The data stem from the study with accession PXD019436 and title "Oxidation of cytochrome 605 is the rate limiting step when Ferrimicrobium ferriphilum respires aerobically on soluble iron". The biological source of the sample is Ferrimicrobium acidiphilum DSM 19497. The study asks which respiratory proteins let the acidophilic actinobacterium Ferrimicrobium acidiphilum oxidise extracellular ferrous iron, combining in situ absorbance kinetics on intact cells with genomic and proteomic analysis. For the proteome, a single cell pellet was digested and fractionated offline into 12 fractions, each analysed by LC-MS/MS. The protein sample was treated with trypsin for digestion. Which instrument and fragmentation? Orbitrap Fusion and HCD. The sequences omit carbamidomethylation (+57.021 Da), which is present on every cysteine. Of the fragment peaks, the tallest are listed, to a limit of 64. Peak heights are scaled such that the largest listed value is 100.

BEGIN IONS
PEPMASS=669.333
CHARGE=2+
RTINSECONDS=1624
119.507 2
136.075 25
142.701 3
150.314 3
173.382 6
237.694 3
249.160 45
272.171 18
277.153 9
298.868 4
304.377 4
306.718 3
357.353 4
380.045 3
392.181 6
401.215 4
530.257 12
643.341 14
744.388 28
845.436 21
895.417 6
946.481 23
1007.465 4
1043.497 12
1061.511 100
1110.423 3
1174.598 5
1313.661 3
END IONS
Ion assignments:
1061.511	y9
249.160	a2
744.388	y6
136.075	Y immonium
946.481	y8
845.436	y7
272.171	y2
643.341	y5
1043.497	y9-H2O
530.257	y4
277.153	b2
392.181	b3
1174.598	y10
401.215	y3
Candidate: YIDTTTIEEPR, 99%
Bond coverage: 9 of 10
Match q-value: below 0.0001
Order not fixed by the main ion series: P10-R11